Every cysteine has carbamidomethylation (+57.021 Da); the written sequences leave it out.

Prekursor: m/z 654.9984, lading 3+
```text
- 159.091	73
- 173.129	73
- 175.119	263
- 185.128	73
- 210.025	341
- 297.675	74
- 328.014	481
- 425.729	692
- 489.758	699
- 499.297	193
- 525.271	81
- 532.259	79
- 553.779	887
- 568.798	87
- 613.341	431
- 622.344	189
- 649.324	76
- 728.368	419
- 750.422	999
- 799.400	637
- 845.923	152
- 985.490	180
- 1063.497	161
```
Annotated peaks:
* 175.119 = y1
* 499.297 = y4
* 613.341 = y5
* 728.368 = y6
* 799.400 = y7
* 985.490 = y8
* 622.344 = b5
* 425.729 = b7 2+
* 489.758 = b8 2+
* 173.129 = a2
* 649.324 = parent-NH3 3+
* 159.091 = imm. W
Peptide matches:
  SLRQHLDQWADNPQVR (firm, 99%)
Modified residues: none
Formula: C84H131N29O26
Monoisotopic mass: 1961.9820 Da
Error: -4.4 ppm
Explained intensity: 53%
From protein: 3-hydroxyisobutyryl-CoA hydrolase (PP_3491, Q88H70)
Measured neutral mass: 1961.973 Da
Order not fixed by the main ion series: S1-H5, L6-D7, P13-V15

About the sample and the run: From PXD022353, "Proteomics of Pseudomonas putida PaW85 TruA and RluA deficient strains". Derived from Pseudomonas putida KT2440. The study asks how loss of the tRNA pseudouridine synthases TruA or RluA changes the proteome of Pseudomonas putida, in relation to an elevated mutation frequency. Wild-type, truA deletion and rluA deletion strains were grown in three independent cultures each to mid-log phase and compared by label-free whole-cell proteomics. Experimental condition: strain: PaW85 (KT2440 isogenic); material: whole cells; genotype: rluA deletion; medium: M9 glucose + casamino acids; time: mid-log phase. Peptides were produced with trypsin as the protease. Acquisition instrument: LTQ Orbitrap XL.